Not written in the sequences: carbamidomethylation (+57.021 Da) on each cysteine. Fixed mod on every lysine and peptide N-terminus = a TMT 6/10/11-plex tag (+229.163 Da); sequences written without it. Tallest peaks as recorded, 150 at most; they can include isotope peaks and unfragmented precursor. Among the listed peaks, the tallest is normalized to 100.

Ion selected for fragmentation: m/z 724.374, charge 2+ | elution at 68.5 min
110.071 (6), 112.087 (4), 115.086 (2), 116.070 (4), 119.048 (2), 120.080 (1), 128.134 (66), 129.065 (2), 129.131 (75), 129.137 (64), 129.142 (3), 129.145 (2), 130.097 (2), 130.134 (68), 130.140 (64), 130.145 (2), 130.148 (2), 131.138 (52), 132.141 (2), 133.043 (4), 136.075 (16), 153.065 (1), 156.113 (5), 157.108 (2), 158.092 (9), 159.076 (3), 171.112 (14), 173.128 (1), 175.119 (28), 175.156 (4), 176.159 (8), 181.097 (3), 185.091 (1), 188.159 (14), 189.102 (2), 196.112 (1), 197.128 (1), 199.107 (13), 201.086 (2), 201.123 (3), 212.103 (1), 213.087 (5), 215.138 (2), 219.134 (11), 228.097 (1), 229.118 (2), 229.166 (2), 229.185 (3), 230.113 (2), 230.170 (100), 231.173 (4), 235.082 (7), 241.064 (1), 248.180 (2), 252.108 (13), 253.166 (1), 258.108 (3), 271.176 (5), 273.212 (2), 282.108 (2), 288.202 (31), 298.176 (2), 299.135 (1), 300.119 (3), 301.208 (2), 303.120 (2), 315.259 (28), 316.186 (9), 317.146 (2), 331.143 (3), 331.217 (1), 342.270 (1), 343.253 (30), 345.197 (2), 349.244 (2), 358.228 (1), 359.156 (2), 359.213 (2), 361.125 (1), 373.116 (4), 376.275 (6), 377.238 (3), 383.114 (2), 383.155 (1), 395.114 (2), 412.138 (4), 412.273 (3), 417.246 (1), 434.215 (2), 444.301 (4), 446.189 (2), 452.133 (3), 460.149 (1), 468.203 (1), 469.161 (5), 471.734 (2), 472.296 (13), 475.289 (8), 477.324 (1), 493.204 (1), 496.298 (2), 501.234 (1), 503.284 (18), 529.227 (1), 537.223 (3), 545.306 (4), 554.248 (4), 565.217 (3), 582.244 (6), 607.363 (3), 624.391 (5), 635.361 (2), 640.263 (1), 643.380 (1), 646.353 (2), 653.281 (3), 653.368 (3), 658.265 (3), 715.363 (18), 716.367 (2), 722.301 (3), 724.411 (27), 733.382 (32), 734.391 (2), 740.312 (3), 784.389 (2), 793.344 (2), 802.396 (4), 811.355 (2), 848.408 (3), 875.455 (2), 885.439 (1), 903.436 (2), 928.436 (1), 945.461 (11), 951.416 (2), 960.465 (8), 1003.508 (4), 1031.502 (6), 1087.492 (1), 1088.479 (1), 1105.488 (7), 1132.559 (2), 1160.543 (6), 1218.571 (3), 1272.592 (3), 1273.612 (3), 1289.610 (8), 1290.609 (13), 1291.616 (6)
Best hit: LCPN[Deamidated]STGAEIR
How sure: 99%
Matched intensity: 69% | Species: Homo sapiens | Precursor neutral mass: 1446.733 Da | Order taken from the database: none
Labelled peaks: {"230.170": "whole tag", "129.131": "tag reporter", "130.134": "tag reporter", "128.134": "tag reporter", "129.137": "tag reporter", "130.140": "tag reporter", "131.138": "tag reporter", "733.382": "y_7", "288.202": "y_2", "343.253": "b_1", "315.259": "a_1", "175.119": "y_1", "503.284": "b_2", "715.363": "b_4", "945.461": "y_9", "158.092": "y_1-NH3", "475.289": "a_2", "960.465": "b_7", "1105.488": "y_10", "1160.543": "b_9", "1031.502": "b_8", "271.176": "y_2-NH3", "373.116": "int. CPN[Deamidated]", "1003.508": "a_8", "133.043": "imm C(cam)", "545.306": "y_5", "802.396": "b_5", "231.173": "whole tag iso1", "112.087": "imm R-NH3", "848.408": "y_8", "300.119": "int. PN[Deamidated]S", "258.108": "int. GAE", "129.142": "tag reporter", "903.436": "b_6", "230.113": "int. TGA", "646.353": "y_6", "132.141": "tag reporter iso1", "157.108": "y_1-H2O", "282.108": "int. PN[Deamidated]S-H2O", "734.391": "y_7 iso1", "129.145": "tag reporter", "716.367": "b_4 iso1", "359.156": "int. TGAE", "317.146": "int. STGA", "130.145": "tag reporter", "784.389": "b_5-H2O", "130.148": "tag reporter", "885.439": "b_6-H2O", "529.227": "int. PN[Deamidated]STGA", "212.103": "int. TGA-H2O", "417.246": "y_3", "928.436": "y_9-NH3", "460.149": "int. CPN[Deamidated]S"}

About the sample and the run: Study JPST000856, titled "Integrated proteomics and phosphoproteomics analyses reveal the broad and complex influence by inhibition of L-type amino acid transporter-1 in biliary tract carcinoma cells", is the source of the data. Sample organism: Homo sapiens. Conditions of this sample: strain: KKU-213; material: biliary tract cancer cells; extract: whole proteome. The digest was prepared with trypsin. The instrument was Q Exactive.